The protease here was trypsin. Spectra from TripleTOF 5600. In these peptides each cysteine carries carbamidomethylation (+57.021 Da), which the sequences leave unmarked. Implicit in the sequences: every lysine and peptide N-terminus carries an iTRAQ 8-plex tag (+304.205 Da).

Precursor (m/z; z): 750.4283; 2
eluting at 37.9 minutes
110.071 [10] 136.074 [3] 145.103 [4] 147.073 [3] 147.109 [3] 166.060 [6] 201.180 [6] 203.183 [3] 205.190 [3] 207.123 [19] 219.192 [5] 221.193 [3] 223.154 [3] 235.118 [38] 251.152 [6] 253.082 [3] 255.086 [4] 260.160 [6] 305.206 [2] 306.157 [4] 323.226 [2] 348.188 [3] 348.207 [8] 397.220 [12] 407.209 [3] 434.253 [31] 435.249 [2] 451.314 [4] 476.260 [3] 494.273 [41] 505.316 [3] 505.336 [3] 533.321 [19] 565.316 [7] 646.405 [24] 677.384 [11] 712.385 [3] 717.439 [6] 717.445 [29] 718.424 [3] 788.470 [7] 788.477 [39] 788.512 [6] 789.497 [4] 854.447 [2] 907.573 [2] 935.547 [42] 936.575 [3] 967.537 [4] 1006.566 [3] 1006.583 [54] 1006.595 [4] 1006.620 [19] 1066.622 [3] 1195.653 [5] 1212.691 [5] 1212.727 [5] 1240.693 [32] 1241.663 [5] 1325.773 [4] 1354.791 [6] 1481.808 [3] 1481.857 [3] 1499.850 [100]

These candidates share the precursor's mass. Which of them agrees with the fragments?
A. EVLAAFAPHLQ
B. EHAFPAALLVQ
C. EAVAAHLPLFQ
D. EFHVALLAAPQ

Choice A (EVLAAFAPHLQ). b and y ions matched: 17 for A, 3 for B, 3 for C and 3 for D.

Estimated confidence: confident
Peak assignments:
260.160 y2
397.220 y3
494.273 y4
565.316 y5
712.385 y6
854.447 y8
967.537 y9
1066.622 y10
434.253 b1
533.321 b2
646.405 b3
717.445 b4
788.477 b5
935.547 b6
1006.583 b7
1240.693 b9
677.384 b10++
476.260 y4-H2O
505.336 a2
1499.850 precursor
207.123 PH-CO internal
235.118 PH internal
306.157 APH internal
110.071 Imm-H